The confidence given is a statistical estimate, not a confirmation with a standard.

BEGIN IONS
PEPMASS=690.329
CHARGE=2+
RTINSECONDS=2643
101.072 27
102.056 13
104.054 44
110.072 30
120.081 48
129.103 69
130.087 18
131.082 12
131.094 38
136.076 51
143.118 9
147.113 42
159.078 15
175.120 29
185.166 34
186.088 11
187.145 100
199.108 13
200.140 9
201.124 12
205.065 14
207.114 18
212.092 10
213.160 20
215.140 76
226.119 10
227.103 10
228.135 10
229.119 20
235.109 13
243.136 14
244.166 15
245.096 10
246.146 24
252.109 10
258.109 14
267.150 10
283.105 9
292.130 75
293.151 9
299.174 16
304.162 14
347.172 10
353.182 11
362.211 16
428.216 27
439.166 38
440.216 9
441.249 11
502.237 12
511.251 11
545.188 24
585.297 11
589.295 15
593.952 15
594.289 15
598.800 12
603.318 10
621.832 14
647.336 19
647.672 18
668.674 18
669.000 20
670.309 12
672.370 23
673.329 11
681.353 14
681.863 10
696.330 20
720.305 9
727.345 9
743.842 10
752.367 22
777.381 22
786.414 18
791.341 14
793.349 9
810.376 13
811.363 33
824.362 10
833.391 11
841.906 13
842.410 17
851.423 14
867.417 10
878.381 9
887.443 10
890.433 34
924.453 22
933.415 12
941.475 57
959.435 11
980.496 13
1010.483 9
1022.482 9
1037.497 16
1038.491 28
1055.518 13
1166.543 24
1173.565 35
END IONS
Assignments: 246.146 y2 | 589.295 y6 | 941.475 y10 | 235.109 b2 | 292.130 b3 | 439.166 b4 | 720.305 b7 | 791.341 b8 | 878.381 b9 | 228.135 y2-18 | 229.119 y2-17 | 924.453 y10-17 | 727.345 b8-64 | 207.114 a2 | 353.182 internal-PPSA | 440.216 internal-PPSAS | 511.251 internal-PPSASA | 101.072 immonium Q | 104.054 immonium M | 136.076 immonium Y
Peptide: AYGM(ox)PPSASAGQNL - 0.90
Mods: oxidation on M4
Formula: C58H90N16O21S
Calculated mass: 1378.6187 Da
Bond coverage: 7 of 13
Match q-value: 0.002
Protein match: Adenosine deaminase (ADA, P00813)
Taxon: Homo sapiens
Precursor neutral mass: 1378.643 Da

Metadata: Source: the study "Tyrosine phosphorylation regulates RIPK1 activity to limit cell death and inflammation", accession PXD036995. Sample species: Homo sapiens. The study asks how tyrosine phosphorylation of RIPK1 regulates TNF-induced cell death and inflammation. For the proteomics part, Flag-tagged human RIPK1 was overexpressed in HEK293T cells and immunoprecipitated to identify associated proteins, including candidate kinases, by LC-MS/MS of excised gel bands. The digestion used trypsin. Precursors were fragmented using HCD; instrument: Orbitrap Fusion.